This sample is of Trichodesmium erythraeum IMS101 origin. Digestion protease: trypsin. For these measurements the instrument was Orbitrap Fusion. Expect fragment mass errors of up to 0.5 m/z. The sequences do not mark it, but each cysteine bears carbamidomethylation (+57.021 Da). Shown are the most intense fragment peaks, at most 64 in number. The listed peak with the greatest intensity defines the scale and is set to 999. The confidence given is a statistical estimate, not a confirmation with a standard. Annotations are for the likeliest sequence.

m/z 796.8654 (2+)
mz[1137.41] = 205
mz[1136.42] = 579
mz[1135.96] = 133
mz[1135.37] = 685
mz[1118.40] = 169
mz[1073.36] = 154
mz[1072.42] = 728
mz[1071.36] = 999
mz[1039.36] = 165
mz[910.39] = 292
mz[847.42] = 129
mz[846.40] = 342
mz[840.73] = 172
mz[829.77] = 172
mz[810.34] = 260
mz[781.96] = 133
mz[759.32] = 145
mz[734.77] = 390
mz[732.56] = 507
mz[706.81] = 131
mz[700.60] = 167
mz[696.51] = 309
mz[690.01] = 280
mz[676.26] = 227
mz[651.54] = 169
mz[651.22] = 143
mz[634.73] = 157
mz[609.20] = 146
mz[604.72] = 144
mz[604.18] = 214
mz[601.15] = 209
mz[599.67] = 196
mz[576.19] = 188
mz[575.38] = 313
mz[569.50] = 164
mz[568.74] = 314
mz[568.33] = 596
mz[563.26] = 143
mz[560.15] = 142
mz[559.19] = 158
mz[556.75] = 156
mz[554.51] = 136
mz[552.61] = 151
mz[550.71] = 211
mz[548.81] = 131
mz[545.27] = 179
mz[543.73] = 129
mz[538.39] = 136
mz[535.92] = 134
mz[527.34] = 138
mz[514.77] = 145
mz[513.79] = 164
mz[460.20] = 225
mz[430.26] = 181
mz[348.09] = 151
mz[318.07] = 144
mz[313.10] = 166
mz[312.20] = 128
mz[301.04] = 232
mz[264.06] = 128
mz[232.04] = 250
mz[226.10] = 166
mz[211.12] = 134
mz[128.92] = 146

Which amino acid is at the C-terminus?
R, arginine.

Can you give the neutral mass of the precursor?
1591.716 Da, obtained as 2 × (m/z − 1.00728).

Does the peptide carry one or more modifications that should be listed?
Affirmative: oxidation on M9.

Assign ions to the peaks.
y2 +GR	232.04
y4 +VE	460.20
y5 +D	575.38
y6 +T	676.26
y8 +SM[Oxidation]	910.39
y10 +PQ	1135.37
y10++	568.33
y10-NH3	1118.40
a4	301.04
a5	430.26

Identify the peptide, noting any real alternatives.
LSAGEPQSM[Oxidation]TDVEGR [0.99]

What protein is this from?
Cna B-type (Tery_3498, Q10YT6), residues 623 to 637.

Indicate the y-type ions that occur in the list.
y2, y4, y5, y6, y8 and y10.

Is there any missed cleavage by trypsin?
Missed sites: 0.